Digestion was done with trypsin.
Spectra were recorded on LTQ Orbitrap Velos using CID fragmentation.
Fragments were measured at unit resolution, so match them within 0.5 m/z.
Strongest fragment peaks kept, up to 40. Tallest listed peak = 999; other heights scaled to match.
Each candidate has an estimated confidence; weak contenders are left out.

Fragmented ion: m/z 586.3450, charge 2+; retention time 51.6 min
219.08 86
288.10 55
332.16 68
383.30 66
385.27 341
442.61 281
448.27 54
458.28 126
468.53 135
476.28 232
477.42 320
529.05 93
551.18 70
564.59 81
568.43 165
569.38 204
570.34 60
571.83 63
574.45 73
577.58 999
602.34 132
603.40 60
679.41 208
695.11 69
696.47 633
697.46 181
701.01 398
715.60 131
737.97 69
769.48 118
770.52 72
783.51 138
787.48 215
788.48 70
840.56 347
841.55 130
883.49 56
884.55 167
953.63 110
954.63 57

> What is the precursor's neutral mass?
Using (m/z − 1.00728) × 2, the mass is 1170.675 Da.

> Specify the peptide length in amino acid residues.
Length: 11 residues.

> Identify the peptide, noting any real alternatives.
AFLGSPTIPLR
Certainty: confident

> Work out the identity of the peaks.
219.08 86 b2
288.10 55 y2
332.16 68 b3
383.30 66 y7-H2O 2+
385.27 341 y3
442.61 281 n/a
448.27 54 a5
458.28 126 b5-H2O
468.53 135 y9-H2O 2+
476.28 232 b5
477.42 320 y9 2+
529.05 93 n/a
551.18 70 n/a
564.59 81 n/a
568.43 165 n/a
569.38 204 n/a
570.34 60 n/a
571.83 63 n/a
574.45 73 n/a
577.58 999 prec-H2O 2+
602.34 132 n/a
603.40 60 n/a
679.41 208 y6-NH3
695.11 69 n/a
696.47 633 y6
697.46 181 y6 isotope
701.01 398 n/a
715.60 131 n/a
737.97 69 n/a
769.48 118 b8-H2O
770.52 72 b8-H2O isotope
783.51 138 y7
787.48 215 b8
788.48 70 b8 isotope
840.56 347 y8
841.55 130 y8 isotope
883.49 56 n/a
884.55 167 b9
953.63 110 y9
954.63 57 y9 isotope

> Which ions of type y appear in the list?
y2, y3, y6, y7, y8 and y9.

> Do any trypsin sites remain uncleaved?
No.

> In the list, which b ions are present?
b2, b3, b5, b8 and b9.

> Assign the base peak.
You are looking at prec-H2O 2+ at m/z 577.58, which corresponds to the whole peptide after loss of water.